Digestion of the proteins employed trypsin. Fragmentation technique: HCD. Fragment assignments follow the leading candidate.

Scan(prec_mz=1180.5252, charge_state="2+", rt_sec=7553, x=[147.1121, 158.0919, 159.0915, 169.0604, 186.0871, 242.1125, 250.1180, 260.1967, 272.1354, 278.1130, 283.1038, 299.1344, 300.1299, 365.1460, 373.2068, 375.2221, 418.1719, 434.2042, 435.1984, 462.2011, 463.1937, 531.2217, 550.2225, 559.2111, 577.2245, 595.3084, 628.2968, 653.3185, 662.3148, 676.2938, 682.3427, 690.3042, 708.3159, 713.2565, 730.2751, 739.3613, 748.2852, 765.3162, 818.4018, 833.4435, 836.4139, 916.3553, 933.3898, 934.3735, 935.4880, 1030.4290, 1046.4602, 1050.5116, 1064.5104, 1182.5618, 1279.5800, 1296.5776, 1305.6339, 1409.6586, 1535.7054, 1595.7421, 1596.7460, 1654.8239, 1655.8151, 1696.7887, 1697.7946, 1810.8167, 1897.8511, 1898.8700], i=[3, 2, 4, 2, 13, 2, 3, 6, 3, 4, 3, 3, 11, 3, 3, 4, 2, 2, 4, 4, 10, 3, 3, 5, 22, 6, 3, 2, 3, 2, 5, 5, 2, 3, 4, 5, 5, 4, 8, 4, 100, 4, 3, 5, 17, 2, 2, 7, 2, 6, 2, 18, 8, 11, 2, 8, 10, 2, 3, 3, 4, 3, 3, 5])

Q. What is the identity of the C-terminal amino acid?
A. It is lysine (K).

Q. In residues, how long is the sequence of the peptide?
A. The peptide has 21 residues.

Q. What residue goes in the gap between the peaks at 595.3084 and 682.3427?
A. Gap: 87.0343 | Match: serine (S) | Residue mass: 87.0320

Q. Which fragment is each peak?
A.
y1: 147.1121
a2: 158.0919
immonium W: 159.0915
b2-NH3: 169.0604
b2: 186.0871
internal-PGS: 242.1125
internal-NY-CO: 250.1180
y2: 260.1967
a3: 272.1354
internal-NY: 278.1130
b3-NH3: 283.1038
internal-PGSG: 299.1344
b3: 300.1299
internal-NYS: 365.1460
y3: 375.2221
a4: 435.1984
internal-PGSGY: 462.2011
b4: 463.1937
b5: 550.2225
internal-PGSGYD: 577.2245
y5: 595.3084
y6: 682.3427
y7: 739.3613
b7-NH3: 748.2852
b7: 765.3162
y8-H2O: 818.4018
y8: 836.4139
b8-H2O: 933.3898
b8-NH3: 934.3735
y9: 935.4880
b9-H2O: 1046.4602
y10: 1050.5116
y12: 1296.5776
y13: 1409.6586
y14: 1595.7421
y14 isotope: 1596.7460
y15: 1696.7887
y15 isotope: 1697.7946
y16: 1810.8167
y17: 1897.8511
y17 isotope: 1898.8700

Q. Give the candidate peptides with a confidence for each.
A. NANYSNTWIDMDVPGSGYDLK (confidence 99%)

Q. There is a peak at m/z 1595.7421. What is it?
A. Ion: y14. m/z: 1595.7421. Corresponds to the last 14 residues (WIDMDVPGSGYDLK), charge 1+.